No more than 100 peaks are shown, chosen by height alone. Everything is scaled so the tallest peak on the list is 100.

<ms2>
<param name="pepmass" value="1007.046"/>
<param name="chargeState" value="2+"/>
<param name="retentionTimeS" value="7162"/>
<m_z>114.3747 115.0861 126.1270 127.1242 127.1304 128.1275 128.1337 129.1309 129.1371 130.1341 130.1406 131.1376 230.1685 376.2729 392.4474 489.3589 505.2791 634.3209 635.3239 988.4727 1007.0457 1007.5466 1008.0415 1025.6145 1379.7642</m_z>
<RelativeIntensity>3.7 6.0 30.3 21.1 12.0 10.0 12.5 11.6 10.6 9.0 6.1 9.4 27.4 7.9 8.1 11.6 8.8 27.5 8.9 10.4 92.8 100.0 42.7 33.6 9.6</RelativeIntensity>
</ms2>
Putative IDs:
- [TMT6plex]-STSEPQEPPVQDLK[TMT6plex] [highly likely, 90%]
Modified residues: a TMT 6/10/11-plex tag on the N-terminus and a TMT 6/10/11-plex tag on K14 | Chemical formula: C82[13C]8H147N19[15N]2O30 | Calculated mass: 2012.0832 Da | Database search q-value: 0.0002 | From protein: Breast cancer anti-estrogen resistance protein 1 (Bcar1, Q63767) | Species: Rattus norvegicus | Observed mass: 2012.077 Da | Order not shown by the fragments: S1-S3, P5-E7, P8-D12
Matched peaks:
| m/z | ion |
|---|---|
| 126.13 | reporter |
| 127.12 | reporter |
| 127.13 | reporter |
| 128.13 | reporter |
| 128.13 | reporter |
| 129.13 | reporter |
| 129.14 | reporter |
| 130.13 | reporter |
| 130.14 | reporter |
| 131.14 | reporter |
| 230.17 | cleaved tag |
| 376.27 | y1 |
| 489.36 | y2 |
| 505.28 | b3 |
| 634.32 | b4 |
| 635.32 | b4 isotope |
| 988.47 | b7 |
| 1007.05 | parent(2+) |
| 1007.55 | parent(2+) isotope |
| 1008.04 | parent(2+) 2nd isotope |
| 1025.61 | y7 |
| 1379.76 | y10 |

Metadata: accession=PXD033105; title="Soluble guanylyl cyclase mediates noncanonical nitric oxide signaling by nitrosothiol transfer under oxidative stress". Species listed for the study: Mus musculus and Rattus norvegicus. The proteins were cleaved with trypsin. Instrument for these spectra: Q Exactive HF.